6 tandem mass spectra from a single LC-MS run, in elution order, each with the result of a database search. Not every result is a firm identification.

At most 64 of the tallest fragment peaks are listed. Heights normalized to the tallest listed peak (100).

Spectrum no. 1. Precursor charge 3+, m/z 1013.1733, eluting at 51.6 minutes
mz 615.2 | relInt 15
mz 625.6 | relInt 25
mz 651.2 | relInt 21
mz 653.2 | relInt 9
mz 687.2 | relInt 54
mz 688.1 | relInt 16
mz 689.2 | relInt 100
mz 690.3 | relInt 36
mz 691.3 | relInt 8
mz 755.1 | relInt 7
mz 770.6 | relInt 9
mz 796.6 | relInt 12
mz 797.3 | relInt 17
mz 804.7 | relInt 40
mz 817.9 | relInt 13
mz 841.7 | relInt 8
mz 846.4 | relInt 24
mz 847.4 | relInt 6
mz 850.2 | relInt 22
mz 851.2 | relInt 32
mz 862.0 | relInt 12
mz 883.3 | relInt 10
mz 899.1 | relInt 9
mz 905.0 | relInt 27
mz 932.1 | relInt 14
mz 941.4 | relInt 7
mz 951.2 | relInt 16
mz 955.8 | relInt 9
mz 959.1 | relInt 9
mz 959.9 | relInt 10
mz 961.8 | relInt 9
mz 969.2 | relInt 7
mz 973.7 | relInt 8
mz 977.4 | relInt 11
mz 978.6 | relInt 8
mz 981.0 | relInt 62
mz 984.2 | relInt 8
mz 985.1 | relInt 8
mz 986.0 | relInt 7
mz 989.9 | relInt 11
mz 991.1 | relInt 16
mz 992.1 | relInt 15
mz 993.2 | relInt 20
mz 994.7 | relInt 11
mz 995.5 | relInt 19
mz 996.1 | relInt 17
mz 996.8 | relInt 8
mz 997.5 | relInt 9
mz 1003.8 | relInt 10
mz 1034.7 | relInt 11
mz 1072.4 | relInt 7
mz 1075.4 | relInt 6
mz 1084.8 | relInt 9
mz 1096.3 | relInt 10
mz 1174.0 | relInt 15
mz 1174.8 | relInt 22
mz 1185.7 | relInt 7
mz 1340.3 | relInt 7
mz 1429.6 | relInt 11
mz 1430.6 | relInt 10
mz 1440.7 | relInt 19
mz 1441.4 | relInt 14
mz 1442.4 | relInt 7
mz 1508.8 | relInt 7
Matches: {"[TMT6plex]-ESN[Deamidated]DK[Acetyl]PEIEDVGSDEEEEK[TMT6plex]K[TMT6plex] picked at isotope +1": 0.25}
What each peak is: 625.6 is y6 2+; 755.1 is y9 2+; 804.7 is y10 2+; 846.4 is b5; 847.4 is b5 iso1; 862.0 is y11 2+; 959.1 is b15 2+; 973.7 is y4-H2O; 1072.4 is b7; 1096.3 is y15 2+; 1185.7 is b8; 1429.6 is b10; 1430.6 is b10 iso1; 1508.8 is y9

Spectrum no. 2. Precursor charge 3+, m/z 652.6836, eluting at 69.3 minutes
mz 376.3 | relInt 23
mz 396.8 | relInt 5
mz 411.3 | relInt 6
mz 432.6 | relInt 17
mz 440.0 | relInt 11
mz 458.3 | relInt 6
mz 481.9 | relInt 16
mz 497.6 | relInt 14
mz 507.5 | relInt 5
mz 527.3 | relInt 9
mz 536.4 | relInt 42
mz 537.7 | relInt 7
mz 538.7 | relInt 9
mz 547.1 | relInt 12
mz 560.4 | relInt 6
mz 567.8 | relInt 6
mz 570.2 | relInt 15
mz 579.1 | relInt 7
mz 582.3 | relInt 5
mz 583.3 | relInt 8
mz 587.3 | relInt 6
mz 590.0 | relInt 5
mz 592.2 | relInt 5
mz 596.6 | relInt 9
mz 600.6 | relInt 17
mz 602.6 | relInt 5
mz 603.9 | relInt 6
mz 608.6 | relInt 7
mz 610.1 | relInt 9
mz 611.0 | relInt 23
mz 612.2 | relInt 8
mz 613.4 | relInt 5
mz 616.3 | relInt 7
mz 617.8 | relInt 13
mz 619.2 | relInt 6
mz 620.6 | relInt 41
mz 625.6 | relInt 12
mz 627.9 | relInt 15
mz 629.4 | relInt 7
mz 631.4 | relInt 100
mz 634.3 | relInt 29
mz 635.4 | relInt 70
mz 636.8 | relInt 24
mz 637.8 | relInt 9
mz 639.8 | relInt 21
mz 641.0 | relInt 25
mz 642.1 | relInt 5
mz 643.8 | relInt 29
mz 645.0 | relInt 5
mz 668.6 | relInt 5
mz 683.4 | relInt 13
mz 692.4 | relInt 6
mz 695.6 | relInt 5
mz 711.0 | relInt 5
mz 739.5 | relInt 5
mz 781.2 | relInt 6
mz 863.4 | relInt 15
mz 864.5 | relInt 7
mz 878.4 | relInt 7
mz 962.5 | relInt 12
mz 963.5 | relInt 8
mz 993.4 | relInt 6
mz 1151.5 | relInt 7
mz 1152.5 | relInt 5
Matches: {"[TMT6plex]-NLSTFAVDGK[Acetyl]DC[Carbamidomethyl]K[TMT6plex] picked at isotope +1": 0.99}
Mods: a TMT 6/10/11-plex tag on the N-terminus, acetylation on K10, carbamidomethylation on C12 and a TMT 6/10/11-plex tag on K13
From protein: Glutamine amidotransferase-like class 1 domain-containing protein 3, mitochondrial (GATD3, P0DPI2)
Location: 142-154
Protein's organism: Homo sapiens
What each peak is: 376.3 is y1; 432.6 is b6 2+; 440.0 is y5 2+; 481.9 is b7 2+; 497.6 is y6 2+; 527.3 is b3-NH3; 536.4 is y2; 547.1 is y7 2+; 567.8 is b9 2+; 582.3 is y8 2+; 634.3 is y3-NH3; 863.4 is b6; 864.5 is b6 iso1; 878.4 is y5; 962.5 is b7; 963.5 is b7 iso1; 993.4 is y6

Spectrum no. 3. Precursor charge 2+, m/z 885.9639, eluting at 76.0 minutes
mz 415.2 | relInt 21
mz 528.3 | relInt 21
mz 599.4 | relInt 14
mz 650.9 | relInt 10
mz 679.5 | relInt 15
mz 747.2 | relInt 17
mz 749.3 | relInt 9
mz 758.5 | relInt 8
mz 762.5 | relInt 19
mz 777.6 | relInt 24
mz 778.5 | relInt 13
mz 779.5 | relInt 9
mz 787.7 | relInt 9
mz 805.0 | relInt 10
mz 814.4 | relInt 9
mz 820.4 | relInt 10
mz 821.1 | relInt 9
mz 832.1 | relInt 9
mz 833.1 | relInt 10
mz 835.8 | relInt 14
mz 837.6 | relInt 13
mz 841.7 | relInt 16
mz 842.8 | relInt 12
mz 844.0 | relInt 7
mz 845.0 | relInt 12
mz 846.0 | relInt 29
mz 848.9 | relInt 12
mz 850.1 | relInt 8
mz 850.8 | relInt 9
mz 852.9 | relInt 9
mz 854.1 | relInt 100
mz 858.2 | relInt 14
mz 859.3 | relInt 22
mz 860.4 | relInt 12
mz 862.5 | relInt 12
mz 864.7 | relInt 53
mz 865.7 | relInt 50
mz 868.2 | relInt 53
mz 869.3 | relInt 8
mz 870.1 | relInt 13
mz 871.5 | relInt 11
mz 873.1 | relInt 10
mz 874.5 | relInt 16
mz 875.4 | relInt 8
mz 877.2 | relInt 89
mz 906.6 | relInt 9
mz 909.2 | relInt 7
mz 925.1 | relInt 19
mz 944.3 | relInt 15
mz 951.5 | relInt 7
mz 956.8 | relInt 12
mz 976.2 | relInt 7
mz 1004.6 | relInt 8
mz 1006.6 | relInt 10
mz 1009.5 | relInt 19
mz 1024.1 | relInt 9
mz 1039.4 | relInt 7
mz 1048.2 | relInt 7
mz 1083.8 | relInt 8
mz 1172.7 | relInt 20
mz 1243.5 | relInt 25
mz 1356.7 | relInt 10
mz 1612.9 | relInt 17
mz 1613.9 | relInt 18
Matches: {"[TMT6plex]-NAIAYYVSNEELR": 0.99}
Mods: a TMT 6/10/11-plex tag on the N-terminus
Precursor mass error: -1.0 ppm
From protein: Elongation factor 1-gamma (EEF1G, P26641)
Location: 73-85
Protein's organism: Homo sapiens
Peptide ends: one end was not made by the enzyme
What each peak is: 415.2 is b2; 528.3 is b3; 599.4 is b4; 747.2 is y6; 762.5 is b5; 877.2 is precursor-H2O 2+; 1006.6 is b7-H2O; 1009.5 is y8; 1172.7 is y9; 1243.5 is y10; 1356.7 is y11

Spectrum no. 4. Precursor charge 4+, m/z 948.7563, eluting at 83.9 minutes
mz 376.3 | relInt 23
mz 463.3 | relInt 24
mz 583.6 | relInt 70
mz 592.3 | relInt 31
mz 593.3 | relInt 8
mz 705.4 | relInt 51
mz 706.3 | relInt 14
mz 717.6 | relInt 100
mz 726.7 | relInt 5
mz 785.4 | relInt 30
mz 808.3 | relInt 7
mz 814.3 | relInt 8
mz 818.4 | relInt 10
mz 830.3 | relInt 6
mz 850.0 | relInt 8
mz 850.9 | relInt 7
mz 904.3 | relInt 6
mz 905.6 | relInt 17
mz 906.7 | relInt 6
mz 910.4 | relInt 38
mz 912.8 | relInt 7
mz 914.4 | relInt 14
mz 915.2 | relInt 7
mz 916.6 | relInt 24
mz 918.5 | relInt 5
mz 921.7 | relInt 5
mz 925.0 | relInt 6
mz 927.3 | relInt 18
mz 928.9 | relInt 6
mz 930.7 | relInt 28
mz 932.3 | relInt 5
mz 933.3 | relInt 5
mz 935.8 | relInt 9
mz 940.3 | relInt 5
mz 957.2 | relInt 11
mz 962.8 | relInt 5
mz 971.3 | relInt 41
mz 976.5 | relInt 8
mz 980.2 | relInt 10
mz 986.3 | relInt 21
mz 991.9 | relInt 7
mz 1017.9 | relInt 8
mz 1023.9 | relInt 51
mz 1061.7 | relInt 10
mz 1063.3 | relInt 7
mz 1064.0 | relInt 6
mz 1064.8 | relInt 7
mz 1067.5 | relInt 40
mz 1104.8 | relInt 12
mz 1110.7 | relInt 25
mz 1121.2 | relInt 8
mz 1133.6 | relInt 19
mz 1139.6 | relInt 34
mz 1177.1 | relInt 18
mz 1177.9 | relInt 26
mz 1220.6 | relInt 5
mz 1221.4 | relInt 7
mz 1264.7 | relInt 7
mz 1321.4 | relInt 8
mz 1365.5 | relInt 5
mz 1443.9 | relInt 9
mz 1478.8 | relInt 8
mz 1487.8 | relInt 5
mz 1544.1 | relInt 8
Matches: {"[TMT6plex]-TGQEYK[TMT6plex]PGNPPAEIGQ[Deamidated]NISSNSSASILESK[TMT6plex]": 0.40, "[TMT6plex]-TGQEYK[TMT6plex]PGNPPAEIGQNISSNSSASILESK[TMT6plex] picked at isotope +1": 0.25, "[TMT6plex]-TGQEYK[TMT6plex]PGNPPAEIGQN[Deamidated]ISSNSSASILESK[TMT6plex]": 0.15, "[TMT6plex]-TGQEYK[TMT6plex]PGNPPAEIGQNISSN[Deamidated]SSASILESK[TMT6plex]": 0.10}
From protein: Bifunctional glutamate/proline--tRNA ligase (EPRS1, P07814)
Location: 795-824
Protein's organism: Homo sapiens
What each peak is, assuming the first: 376.3 is y1; 463.3 is y2; 583.6 is b6 2+; 592.3 is y3; 593.3 is y3 iso1; 705.4 is y4; 706.3 is y4 iso1; 717.6 is b9 2+; 808.3 is b5; 850.0 is b12 2+; 905.6 is y6; 906.7 is y6 iso1; 914.4 is b13 2+; 971.3 is b14 2+; 976.5 is y7; 1064.0 is b16 2+; 1121.2 is b17 2+; 1133.6 is y9-NH3; 1177.9 is b18 2+; 1221.4 is b19 2+; 1365.5 is b22 2+; 1478.8 is b25-H2O 2+; 1487.8 is b25 2+

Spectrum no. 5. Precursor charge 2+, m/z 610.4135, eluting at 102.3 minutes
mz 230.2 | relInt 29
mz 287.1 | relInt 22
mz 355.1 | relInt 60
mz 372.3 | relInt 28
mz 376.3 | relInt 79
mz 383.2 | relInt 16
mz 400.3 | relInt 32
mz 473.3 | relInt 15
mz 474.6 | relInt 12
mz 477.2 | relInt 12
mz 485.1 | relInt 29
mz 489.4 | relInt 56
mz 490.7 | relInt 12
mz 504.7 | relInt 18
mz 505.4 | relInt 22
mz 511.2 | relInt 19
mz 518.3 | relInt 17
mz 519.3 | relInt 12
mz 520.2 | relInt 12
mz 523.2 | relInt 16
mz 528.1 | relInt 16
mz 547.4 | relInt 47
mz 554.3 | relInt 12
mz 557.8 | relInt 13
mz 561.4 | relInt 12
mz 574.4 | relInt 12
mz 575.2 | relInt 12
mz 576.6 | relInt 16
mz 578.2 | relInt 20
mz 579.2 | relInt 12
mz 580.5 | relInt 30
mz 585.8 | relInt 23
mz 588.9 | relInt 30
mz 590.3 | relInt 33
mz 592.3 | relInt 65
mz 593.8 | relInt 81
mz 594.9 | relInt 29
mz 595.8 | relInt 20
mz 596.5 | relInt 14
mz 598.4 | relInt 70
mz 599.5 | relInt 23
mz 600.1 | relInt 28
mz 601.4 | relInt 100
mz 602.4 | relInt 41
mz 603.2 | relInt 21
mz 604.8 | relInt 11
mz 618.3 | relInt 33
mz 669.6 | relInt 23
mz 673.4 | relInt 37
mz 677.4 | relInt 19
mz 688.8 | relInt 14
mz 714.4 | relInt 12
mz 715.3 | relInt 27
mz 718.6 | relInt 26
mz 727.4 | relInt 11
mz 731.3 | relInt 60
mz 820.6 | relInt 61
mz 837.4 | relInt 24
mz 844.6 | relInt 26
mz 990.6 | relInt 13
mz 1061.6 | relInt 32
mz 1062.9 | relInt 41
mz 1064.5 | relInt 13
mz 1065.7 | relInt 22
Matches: {"[TMT6plex]-GIFAIIK[TMT6plex]": 0.99}
Mods: a TMT 6/10/11-plex tag on the N-terminus and a TMT 6/10/11-plex tag on K7
Precursor mass error: +1.5 ppm
From protein: Alpha-tocopherol transfer protein-like (TTPAL, Q9BTX7)
Location: 234-240
Protein's organism: Homo sapiens
What each peak is: 287.1 is b1; 372.3 is a2; 376.3 is y1; 400.3 is b2; 489.4 is y2; 547.4 is b3; 601.4 is precursor-H2O 2+; 618.3 is b4; 673.4 is y4; 731.3 is b5; 820.6 is y5; 844.6 is b6

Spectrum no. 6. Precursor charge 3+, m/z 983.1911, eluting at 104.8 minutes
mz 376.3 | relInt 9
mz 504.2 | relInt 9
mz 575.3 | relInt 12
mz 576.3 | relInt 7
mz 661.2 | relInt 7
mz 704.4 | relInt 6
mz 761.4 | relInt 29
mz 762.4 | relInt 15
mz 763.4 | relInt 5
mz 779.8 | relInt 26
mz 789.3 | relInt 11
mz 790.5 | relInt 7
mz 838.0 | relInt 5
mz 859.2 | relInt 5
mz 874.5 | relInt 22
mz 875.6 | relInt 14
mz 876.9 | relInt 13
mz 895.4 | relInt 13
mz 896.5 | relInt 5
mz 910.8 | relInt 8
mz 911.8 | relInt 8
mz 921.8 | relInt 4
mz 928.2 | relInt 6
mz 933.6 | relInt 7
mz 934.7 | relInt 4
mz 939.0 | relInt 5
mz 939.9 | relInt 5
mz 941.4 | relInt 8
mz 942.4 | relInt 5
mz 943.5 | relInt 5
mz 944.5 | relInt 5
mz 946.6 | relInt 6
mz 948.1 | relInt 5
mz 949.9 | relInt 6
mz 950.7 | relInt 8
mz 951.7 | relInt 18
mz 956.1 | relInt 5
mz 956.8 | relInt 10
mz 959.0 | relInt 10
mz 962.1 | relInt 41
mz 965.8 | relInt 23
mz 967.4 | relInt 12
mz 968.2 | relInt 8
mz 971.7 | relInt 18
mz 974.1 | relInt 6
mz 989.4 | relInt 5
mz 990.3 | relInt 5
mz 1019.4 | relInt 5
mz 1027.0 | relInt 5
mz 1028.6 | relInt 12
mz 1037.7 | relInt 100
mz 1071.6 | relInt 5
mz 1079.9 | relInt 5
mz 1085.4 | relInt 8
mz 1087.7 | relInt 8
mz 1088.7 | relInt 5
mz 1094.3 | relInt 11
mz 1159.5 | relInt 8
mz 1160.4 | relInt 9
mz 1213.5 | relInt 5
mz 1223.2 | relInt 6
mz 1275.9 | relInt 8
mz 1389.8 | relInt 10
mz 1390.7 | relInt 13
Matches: {"[TMT6plex]-N[Deamidated]GFIQSLK[Acetyl]DDPSQSANVLGEAQK[TMT6plex]": 0.40, "[TMT6plex]-NGFIQSLK[Acetyl]DDPSQSANVLGEAQK[TMT6plex] picked at isotope +1": 0.25, "[TMT6plex]-NGFIQSLK[Acetyl]DDPSQSAN[Deamidated]VLGEAQK[TMT6plex]": 0.15}
From protein: Immunoglobulin G-binding protein A (spa, P38507)
Location: 62-84
Protein's organism: Staphylococcus aureus
What each peak is, assuming the first: 376.3 is y1; 504.2 is y2; 575.3 is y3; 704.4 is y4; 761.4 is y5; 762.4 is y5 iso1; 874.5 is y6; 875.6 is y6 iso1; 895.4 is b14 2+; 1027.0 is y17-H2O 2+; 1028.6 is b17-H2O 2+; 1037.7 is b17 2+; 1087.7 is y8; 1088.7 is y8 iso1; 1094.3 is b18 2+; 1213.5 is b21-H2O 2+; 1390.7 is b10

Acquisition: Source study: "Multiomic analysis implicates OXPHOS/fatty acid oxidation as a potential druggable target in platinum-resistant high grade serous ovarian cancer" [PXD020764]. The specimen is from Homo sapiens. Conditions of this sample: material: cells; health: high grade serous ovarian cancer; extract: acetyl-lysine peptide enrichment (acetylome); multiplexed conditions: cell line pairs (platinum-sensitive and resistant), carboplatin 8 h, 24 h or vehicle, plus bridge channel. Peptides were generated by digestion with trypsin. Note that the data were acquired on Orbitrap Fusion with CID fragmentation. Fragment m/z values are accurate only to about 0.5.